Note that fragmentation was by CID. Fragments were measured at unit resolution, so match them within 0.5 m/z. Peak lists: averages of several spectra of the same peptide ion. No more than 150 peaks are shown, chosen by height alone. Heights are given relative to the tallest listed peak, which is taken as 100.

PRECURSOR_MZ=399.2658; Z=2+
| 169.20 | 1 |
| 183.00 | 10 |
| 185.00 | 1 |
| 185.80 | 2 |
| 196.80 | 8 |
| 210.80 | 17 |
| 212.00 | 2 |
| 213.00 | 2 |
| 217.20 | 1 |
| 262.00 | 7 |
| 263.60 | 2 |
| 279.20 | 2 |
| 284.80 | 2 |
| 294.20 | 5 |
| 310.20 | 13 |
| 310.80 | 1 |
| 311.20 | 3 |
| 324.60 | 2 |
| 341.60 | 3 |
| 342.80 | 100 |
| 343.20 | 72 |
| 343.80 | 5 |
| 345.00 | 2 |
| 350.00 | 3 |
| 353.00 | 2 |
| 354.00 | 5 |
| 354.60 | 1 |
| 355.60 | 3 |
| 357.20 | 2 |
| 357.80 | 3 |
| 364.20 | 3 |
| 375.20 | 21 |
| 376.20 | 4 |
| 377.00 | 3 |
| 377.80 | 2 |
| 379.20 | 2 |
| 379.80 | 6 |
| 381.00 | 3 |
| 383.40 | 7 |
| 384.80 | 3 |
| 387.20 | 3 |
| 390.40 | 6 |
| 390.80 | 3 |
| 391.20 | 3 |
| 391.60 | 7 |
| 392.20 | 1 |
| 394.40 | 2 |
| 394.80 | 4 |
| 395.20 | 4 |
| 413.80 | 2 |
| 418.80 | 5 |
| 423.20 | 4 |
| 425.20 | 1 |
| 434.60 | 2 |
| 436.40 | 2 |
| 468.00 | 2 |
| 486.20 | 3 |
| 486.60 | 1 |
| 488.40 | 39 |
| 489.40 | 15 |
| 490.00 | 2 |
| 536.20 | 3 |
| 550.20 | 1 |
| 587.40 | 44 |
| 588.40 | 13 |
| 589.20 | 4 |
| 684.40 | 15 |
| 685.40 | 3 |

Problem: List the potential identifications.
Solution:
  IPVLLSR	98%

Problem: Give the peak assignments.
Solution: a2 at 183.00; b3 at 310.20; y6²⁺ at 342.80; y3 at 375.20; y3 M+1 at 376.20; b4 at 423.20; y4 at 488.40; y4 M+1 at 489.40; y5 at 587.40; y5 M+1 at 588.40; y6 at 684.40; y6 M+1 at 685.40

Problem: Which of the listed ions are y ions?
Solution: y3, y4, y5 and y6.